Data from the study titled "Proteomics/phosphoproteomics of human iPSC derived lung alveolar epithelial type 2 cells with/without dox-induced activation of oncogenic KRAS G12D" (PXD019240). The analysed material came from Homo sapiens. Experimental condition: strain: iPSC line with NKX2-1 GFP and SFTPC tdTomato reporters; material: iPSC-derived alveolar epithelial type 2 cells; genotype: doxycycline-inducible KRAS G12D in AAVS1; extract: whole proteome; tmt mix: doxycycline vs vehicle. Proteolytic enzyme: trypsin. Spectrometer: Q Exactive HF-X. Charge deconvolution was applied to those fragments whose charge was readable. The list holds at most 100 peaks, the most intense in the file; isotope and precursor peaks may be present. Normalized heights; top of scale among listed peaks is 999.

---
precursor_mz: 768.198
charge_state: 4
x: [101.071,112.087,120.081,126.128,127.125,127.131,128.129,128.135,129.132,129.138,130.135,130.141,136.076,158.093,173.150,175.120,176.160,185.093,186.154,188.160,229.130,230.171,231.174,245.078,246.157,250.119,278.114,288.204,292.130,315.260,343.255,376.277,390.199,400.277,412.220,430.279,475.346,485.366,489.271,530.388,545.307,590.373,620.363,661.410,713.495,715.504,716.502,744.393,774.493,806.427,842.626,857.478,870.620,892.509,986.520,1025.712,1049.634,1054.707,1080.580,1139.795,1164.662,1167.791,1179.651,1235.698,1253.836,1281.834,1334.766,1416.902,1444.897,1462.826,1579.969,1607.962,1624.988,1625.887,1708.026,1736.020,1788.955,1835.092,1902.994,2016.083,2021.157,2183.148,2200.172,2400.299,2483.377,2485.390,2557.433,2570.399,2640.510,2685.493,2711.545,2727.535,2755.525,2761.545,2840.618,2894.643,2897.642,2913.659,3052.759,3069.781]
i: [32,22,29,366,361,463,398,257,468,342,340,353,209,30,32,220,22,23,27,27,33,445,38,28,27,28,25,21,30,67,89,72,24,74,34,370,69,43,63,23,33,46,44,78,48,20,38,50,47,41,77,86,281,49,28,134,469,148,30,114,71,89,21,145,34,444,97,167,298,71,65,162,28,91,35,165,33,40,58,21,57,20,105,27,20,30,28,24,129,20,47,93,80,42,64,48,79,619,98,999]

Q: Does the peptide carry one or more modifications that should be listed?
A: Yes, as follows: a TMT 6/10/11-plex tag on the N-terminus, a TMT 6/10/11-plex tag on K4 and a TMT 6/10/11-plex tag on K16.

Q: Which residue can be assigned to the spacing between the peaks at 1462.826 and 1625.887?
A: gap=163.061; residue=tyrosine (Y); residue mass=163.063

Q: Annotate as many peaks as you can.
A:
101.07: Imm-Q
112.09: Imm-R-NH3
120.08: Imm-F
126.13: reporter ion
127.13: reporter ion
127.13: reporter ion
128.13: reporter ion
128.14: reporter ion
129.13: reporter ion
129.14: reporter ion
130.14: reporter ion
130.14: reporter ion
136.08: Imm-Y
158.09: y1-NH3
175.12: y1
185.09: internal-PS
229.13: y2-NH3
230.17: tag ion
231.17: tag ion M+1
246.16: y2
250.12: internal-NY-CO
278.11: internal-NY
292.13: internal-YQ
315.26: a1
343.26: b1
400.28: b2
412.22: internal-PSIN
430.28: y4
485.37: a3
545.31: y5
620.36: internal-DFK[TMT6plex]
842.63: a4
870.62: b4
1049.63: y7
1054.71: b6
1139.80: a7
1164.66: y8
1167.79: b7
1235.70: y9
1253.84: a8
1281.83: b8
1334.77: y10
1416.90: a9
1444.90: b9
1462.83: y11
1579.97: a10
1607.96: b10
1625.89: y12
1708.03: a11
1736.02: b11
1788.96: y13
1835.09: b12
1902.99: y14
2016.08: y15
2021.16: b14
2183.15: y17-NH3
2200.17: y17
2557.43: y18
2640.51: b17
2711.55: b18
2727.54: y20
3069.78: p

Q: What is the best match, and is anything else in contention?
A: [TMT6plex]-LGIK[TMT6plex]PSINYYQVADFK[TMT6plex]DALAR
Chance of being right: 0.99

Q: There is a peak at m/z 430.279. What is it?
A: m/z 430.279 is assigned as y4, that is, the last 4 residues (ALAR), charge 1+.

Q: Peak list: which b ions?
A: b1, b2, b4, b6, b7, b8, b9, b10, b11, b12, b14, b17 and b18.